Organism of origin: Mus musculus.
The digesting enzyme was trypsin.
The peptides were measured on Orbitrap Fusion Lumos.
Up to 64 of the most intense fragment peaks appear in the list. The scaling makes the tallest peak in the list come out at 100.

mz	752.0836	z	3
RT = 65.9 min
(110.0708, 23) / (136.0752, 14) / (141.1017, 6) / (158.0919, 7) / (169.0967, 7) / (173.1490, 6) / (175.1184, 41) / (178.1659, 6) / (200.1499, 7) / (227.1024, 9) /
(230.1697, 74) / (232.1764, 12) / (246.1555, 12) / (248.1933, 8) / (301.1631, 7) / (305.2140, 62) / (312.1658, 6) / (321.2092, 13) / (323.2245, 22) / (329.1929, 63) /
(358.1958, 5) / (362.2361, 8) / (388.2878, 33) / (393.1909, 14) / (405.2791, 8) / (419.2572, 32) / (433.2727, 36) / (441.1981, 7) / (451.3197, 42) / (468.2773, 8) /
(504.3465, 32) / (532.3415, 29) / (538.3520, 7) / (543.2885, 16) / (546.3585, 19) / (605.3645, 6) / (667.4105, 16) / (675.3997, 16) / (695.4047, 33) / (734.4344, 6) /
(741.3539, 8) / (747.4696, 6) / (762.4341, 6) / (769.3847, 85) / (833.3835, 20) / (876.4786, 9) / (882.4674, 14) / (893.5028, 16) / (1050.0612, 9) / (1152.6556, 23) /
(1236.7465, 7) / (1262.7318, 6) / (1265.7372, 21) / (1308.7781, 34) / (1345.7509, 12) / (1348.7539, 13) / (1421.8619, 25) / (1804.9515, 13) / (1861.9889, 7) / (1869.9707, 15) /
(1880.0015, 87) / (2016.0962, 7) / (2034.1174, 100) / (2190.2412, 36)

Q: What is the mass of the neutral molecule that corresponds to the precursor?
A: 2253.229 Da, obtained as 3 × (m/z − 1.00728).

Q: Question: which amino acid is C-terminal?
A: Residue: arginine (R).

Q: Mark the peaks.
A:
158.0919: y(1)-NH3
175.1184: y(1)
246.1555: y(2)
305.2140: whole tag
329.1929: y(3)-CH4SO
393.1909: y(3)
405.2791: a(1)
433.2727: b(1)
543.2885: y(5)-CH4SO
546.3585: b(2)
675.3997: b(3)
734.4344: a(4)
762.4341: b(4)
769.3847: y(7)-CH4SO
833.3835: y(7)
876.4786: b(5)
882.4674: y(8)-CH4SO
1308.7781: b(6)
1421.8619: b(7)
1804.9515: y(13)-NH3

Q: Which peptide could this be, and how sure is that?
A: [+304.2071]-QLESNK[+304.2071]IPEVDM[+15.9949]AR
Estimated probability: 0.99

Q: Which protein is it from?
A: Prosaposin (Psap, Q61207), residues 152 to 165.